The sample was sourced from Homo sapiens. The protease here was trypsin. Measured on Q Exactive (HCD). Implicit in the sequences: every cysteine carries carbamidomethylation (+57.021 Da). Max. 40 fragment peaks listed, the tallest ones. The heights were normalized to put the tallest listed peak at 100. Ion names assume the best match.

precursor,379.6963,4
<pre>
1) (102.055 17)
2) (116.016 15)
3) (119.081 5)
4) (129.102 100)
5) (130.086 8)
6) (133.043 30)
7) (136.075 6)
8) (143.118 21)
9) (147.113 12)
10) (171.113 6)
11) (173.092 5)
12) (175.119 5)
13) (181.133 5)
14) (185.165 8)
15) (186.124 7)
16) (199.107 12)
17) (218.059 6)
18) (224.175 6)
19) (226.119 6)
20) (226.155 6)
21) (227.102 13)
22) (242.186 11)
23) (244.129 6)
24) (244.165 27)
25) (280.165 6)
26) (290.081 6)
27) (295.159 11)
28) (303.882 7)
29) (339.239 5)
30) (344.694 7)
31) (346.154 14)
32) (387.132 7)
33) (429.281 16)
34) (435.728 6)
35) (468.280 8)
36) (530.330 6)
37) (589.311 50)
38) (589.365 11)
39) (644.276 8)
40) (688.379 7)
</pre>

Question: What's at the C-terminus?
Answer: Lysine, symbol K.

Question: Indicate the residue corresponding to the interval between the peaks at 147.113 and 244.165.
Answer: The gap comes to 97.052. The residue that fits is proline (P), residue mass 97.053.

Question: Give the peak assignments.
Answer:
y1 +K: 147.113
y2 +P: 244.165
y4 +GK: 429.281
y5 +C: 589.311
y5++: 295.159
y6 +V: 688.379
y6++: 344.694
b2 +KL: 242.186
b3 +P: 339.239
b4 +E: 468.280
y1-H2O: 129.102
y1-NH3: 130.086
y2-H2O: 226.155
y8-H2O++: 435.728
b2-H2O: 224.175
CGK internal: 346.154
PEC internal: 387.132
E immonium: 102.055
C(cam) immonium: 133.043

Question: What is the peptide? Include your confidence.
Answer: KLPECEAVCGKPK (almost certain)

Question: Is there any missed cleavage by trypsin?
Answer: Missed sites: 1, after K1.

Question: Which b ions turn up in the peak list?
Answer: b2, b3 and b4.

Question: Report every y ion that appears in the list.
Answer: y1, y2, y4, y5 and y6.